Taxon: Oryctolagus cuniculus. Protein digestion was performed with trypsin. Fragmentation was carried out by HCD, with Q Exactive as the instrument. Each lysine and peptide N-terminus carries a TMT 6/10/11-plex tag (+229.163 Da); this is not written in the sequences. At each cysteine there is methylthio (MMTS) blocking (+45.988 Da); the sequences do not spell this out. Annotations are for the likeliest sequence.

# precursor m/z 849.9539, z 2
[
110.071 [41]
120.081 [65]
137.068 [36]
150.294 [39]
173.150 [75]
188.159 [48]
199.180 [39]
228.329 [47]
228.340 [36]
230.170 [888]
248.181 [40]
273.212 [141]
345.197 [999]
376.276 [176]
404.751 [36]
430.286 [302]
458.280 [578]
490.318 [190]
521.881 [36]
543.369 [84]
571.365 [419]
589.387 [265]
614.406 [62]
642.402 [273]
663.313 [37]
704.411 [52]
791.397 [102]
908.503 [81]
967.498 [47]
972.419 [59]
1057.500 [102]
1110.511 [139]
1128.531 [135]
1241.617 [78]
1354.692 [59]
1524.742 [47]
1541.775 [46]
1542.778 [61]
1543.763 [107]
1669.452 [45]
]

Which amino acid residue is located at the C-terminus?
That is lysine (K).

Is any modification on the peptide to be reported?
Negative.

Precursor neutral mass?
From (m/z − 1.00728) × 2 we get 1697.893 Da.

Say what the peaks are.
120.081	imm F
230.170	cleaved tag
345.197	b1
376.276	y1
430.286	a2
458.280	b2
490.318	y2
543.369	a3
571.365	b3
589.387	y3
614.406	a4
642.402	b4
704.411	y4
791.397	b5
908.503	y6
1057.500	y7
1110.511	b8
1128.531	y8
1241.617	y9
1354.692	y10

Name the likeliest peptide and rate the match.
DIIACGFDVNK
Confidence in the match: 0.99

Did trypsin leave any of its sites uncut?
No, none.

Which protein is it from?
Tryptophan--tRNA ligase, cytoplasmic (WARS1, P23612), residues 225 to 235.

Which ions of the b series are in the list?
b1, b2, b3, b4, b5 and b8.